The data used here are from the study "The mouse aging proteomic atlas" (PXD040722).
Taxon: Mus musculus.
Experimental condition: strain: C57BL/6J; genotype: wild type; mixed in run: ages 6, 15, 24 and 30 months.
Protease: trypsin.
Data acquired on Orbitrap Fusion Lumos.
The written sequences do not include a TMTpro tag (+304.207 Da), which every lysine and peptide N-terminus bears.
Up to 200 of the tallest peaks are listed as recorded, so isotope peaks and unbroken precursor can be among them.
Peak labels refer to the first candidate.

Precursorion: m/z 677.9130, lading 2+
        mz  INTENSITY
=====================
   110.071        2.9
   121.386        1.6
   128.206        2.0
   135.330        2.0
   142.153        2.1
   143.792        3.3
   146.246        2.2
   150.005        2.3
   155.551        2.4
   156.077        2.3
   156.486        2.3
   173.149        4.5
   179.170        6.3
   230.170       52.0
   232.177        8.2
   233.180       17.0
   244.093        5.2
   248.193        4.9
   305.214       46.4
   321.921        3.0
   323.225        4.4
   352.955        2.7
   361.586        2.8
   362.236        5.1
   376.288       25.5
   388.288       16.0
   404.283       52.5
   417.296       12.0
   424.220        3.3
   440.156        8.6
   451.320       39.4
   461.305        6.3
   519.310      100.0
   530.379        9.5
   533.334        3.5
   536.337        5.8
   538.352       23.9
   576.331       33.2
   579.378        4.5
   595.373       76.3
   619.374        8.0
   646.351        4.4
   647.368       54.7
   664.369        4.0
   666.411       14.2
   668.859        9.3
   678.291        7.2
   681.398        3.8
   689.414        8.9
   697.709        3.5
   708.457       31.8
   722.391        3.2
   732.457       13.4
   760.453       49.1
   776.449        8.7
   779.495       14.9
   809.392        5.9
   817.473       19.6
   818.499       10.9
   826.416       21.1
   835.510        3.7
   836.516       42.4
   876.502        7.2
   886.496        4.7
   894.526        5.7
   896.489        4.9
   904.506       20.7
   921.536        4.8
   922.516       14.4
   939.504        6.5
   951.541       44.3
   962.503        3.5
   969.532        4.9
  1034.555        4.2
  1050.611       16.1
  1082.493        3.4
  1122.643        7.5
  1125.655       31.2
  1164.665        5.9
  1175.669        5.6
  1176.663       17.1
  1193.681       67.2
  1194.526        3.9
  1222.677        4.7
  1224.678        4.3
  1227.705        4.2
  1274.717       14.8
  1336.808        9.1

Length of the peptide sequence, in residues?
Peptide length = 7 residues.

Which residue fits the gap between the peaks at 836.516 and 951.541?
Here the gap is 115.025, a match for aspartate (D) with its residue mass of 115.027.

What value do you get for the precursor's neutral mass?
Subtract 1.00728 from the m/z and multiply the result by 2: 1353.811 Da.

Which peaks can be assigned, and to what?
y_1 (451.32); y_2 (538.35); y_3 (595.37); y_4 (708.46); y_5 (836.52); y_6 (951.54); b_1 (404.28); b_2 (519.31); b_3 (647.37); b_4 (760.45); b_5 (817.47); b_6 (904.51); y_5-H2O (818.50); b_6-H2O (886.50); a_1 (376.29); a_3 (619.37); a_4 (732.46); int DQ (244.09); intact tag (305.21)

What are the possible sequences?
  VDQLGSK | high, 99%

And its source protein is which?
Uncharacterized protein C6orf47 homolog (D17h6s53e, Q9Z1R4), residues 79 to 85.

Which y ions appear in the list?
y1, y2, y3, y4, y5 and y6.

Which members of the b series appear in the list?
b1, b2, b3, b4, b5 and b6.